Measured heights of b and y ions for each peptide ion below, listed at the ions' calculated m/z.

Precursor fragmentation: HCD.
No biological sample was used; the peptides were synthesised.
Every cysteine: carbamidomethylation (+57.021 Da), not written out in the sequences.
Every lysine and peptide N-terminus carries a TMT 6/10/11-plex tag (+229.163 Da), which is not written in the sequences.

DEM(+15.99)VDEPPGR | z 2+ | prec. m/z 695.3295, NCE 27
```
(175.119) 4.00 y1+
(329.193) 1.00 y3+
(345.197) 7.00 b1+
(426.246) 100.00 y4+
(474.240) 6.00 b2+
(555.289) 66.99 y5+
(621.275) 2.00 b3+
(670.315) 2.00 y6+
(720.344) 3.00 b4+
(769.384) 1.00 y7+
(835.370) 41.99 b5+
(916.419) 2.00 y8+
(964.413) 33.01 b6+
(1045.462) 1.00 y9+
(1215.540) 1.00 b9+
```

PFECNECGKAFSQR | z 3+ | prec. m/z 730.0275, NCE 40
```
(175.119) 100.00 y1+
(303.178) 8.00 y2+
(390.210) 17.00 y3+
(474.291) 31.01 b2+
(537.278) 18.01 y4+
(591.816) 16.00 y8++
(603.334) 45.00 b3+
(608.315) 22.00 y5+
(656.337) 8.00 y9++
(713.359) 4.00 y10++
(763.365) 18.01 b4+
(790.884) 21.00 b9++
(793.374) 15.00 y11++
(826.402) 10.00 b10++
(857.896) 12.00 y12++
(877.408) 20.00 b5+
(899.936) 6.00 b11++
(1006.450) 15.00 b6+
(1022.594) 10.00 y7+
(1182.625) 14.00 y8+
(1223.502) 7.00 b8+
(1311.668) 4.00 y9+
(1425.711) 8.00 y10+
(1585.741) 6.00 y11+
(1714.784) 4.00 y12+
(1861.852) 5.00 y13+
```

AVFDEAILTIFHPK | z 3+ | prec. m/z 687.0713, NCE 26
```
(305.697) 14.28 y3++
(473.328) 100.00 y2+
(610.387) 28.56 y3+
(757.456) 28.56 y4+
(793.943) 42.85 b12++
(862.451) 14.28 b6+
(975.535) 14.28 b7+
```

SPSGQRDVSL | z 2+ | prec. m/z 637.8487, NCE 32
```
(132.102) 2.00 y1+
(219.134) 22.00 y2+
(317.202) 100.00 b1+
(318.202) 15.00 y3+
(421.738) 24.00 b6++
(479.251) 89.01 b7++
(479.751) 46.00 y9++
(501.287) 14.00 b3+
(528.785) 18.01 b8++
(558.308) 13.00 b4+
(572.301) 35.01 b9++
(589.330) 4.00 y5+
(686.367) 15.00 b5+
(774.410) 4.00 y7+
(861.442) 5.00 y8+
(958.495) 85.01 y9+
```

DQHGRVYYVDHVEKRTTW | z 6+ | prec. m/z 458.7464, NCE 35
```
(205.097) 7.00 y1+
(275.151) 3.00 b5+++
(305.661) 3.00 b3++
(306.145) 2.00 y2+
(308.173) 2.00 b6+++
(345.197) 100.00 b1+
(362.528) 7.00 b7+++
(412.222) 10.00 b5++
(416.882) 4.00 b8+++
(429.245) 11.00 y8+++
(460.779) 16.00 y5++
(461.756) 6.00 b6++
(467.588) 3.00 y9+++
(473.256) 18.01 b2+
(488.247) 5.00 b10+++
(525.301) 38.99 y6++
(533.934) 3.00 b11+++
(543.288) 21.00 b7++
(563.294) 2.00 y4+
(574.835) 35.01 y7++
(610.315) 2.00 b3+
(624.820) 14.00 b8++
(643.364) 10.00 y8++
(674.354) 2.00 b9++
(700.878) 7.00 y9++
(713.383) 1.00 y15+++
(731.867) 15.00 b10++
(750.412) 2.00 y10++
```

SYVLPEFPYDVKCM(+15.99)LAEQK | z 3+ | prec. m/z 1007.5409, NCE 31
```
(317.202) 12.00 b1+
(376.276) 12.00 y1+
(480.266) 20.00 b2+
(504.334) 14.00 y2+
(579.334) 50.98 b3+
(633.377) 9.00 y3+
(692.418) 100.00 b4+
(704.414) 10.00 y4+
(741.415) 7.00 y8++
(789.471) 2.00 b5+
(790.949) 47.00 y9++
(817.498) 6.00 y5+
(848.462) 4.00 y10++
(918.513) 16.00 b6+
(929.994) 2.00 y11++
(949.029) 14.00 b12++
(964.534) 3.00 y6+
(978.520) 20.00 y12++
(1029.045) 6.00 b13++
(1052.055) 12.00 y13++
(1065.582) 18.99 b7+
(1116.576) 2.00 y14++
(1124.564) 8.00 y7+
(1159.104) 3.00 b15++
(1162.635) 4.00 b8+
(1165.102) 73.00 y15++
(1194.623) 4.00 b16++
(1221.644) 20.00 y16++
(1259.144) 6.00 b17++
(1271.178) 7.00 y17++
(1323.173) 3.00 b18++
(1325.698) 2.00 b9+
(1352.710) 5.00 y18++
(1440.725) 16.00 b10+
(1481.822) 2.00 y8+
(1539.793) 2.00 b11+
```